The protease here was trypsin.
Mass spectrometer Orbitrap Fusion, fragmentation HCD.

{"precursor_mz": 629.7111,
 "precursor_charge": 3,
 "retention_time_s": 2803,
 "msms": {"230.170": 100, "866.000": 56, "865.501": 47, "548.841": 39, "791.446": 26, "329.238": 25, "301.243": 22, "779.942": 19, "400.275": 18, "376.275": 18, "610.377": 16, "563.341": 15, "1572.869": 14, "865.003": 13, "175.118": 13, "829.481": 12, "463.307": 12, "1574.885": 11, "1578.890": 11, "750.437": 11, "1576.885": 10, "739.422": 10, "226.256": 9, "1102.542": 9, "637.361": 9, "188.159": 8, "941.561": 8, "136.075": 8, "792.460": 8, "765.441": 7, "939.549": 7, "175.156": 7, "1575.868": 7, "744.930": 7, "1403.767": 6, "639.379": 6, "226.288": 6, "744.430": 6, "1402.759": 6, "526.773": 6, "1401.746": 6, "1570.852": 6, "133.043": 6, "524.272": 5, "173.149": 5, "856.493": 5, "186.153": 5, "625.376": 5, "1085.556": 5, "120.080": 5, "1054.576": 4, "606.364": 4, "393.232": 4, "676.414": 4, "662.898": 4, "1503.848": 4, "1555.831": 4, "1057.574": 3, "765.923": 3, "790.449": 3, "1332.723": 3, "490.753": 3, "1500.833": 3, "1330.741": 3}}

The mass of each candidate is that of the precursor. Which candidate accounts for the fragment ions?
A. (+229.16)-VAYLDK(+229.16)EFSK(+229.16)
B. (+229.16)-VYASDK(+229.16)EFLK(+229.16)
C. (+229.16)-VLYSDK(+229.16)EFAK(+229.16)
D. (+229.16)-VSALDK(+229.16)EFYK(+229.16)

A - (+229.16)-VAYLDK(+229.16)EFSK(+229.16).

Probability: 99%
Fragment assignments: [(230.17, "intact tag"), (548.84, "y5 2+"), (791.45, "b5"), (329.24, "b1"), (301.24, "a1"), (779.94, "y9 2+"), (400.28, "b2"), (376.28, "y1"), (610.38, "y3"), (563.34, "b3"), (463.31, "y2"), (739.42, "y4"), (136.08, "imm(Y)"), (744.93, "y8 2+ iso1"), (639.38, "b7 2+"), (744.43, "y8 2+"), (120.08, "imm(F)"), (676.41, "b4"), (662.90, "y7 2+")]